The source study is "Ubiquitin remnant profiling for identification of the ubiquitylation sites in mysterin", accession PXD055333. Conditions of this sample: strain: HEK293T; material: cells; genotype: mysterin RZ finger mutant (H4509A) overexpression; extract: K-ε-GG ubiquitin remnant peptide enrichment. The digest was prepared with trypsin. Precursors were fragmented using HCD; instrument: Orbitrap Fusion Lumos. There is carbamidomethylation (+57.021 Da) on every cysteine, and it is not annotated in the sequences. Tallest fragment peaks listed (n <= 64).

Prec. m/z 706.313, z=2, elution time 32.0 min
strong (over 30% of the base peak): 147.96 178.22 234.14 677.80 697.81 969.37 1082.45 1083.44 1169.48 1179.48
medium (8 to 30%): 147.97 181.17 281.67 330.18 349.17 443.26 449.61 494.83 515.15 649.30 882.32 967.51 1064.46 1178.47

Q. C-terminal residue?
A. Lysine, i.e. K.

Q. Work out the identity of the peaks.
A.
m/z 234.14: y2
m/z 349.17: y3
m/z 882.32: y8
m/z 969.37: y9
m/z 1082.45: y10
m/z 1169.48: y11
m/z 330.18: b2
m/z 443.26: b3
m/z 1178.47: b10
m/z 1064.46: y10-H2O
m/z 1179.48: b10 iso1

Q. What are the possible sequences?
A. K[GG]SLSDSESDDSK
Posterior probability: 99%
Competing matches: n/a

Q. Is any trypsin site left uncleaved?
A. None were missed.

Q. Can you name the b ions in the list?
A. b2, b3 and b10.

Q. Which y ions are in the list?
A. y2, y3, y8, y9, y10 and y11.